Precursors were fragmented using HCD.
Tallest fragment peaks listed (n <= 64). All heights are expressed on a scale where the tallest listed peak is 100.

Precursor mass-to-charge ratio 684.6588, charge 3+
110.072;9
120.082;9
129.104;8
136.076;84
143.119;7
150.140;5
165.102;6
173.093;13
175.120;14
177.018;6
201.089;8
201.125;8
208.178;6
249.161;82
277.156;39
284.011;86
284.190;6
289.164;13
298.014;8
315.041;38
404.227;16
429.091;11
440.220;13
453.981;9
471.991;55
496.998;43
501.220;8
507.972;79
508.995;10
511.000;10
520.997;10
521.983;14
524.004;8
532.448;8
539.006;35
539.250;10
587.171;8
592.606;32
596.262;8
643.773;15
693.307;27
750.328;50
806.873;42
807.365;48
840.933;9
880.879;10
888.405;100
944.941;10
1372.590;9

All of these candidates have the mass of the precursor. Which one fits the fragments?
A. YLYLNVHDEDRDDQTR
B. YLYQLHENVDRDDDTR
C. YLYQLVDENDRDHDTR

The answer is A, YLYLNVHDEDRDDQTR. Looking at matched b and y ions, we get 10 for A, 6 for B and 6 for C.

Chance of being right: 99%
Matched peaks: {"110.072": "imm. H", "136.076": "imm. Y", "175.120": "y1", "249.161": "a2", "277.156": "b2", "404.227": "y3", "440.220": "b3", "592.606": "y14+++", "643.773": "y10++", "693.307": "y11++", "750.328": "y12++", "806.873": "y13++", "888.405": "y14++", "944.941": "y15++"}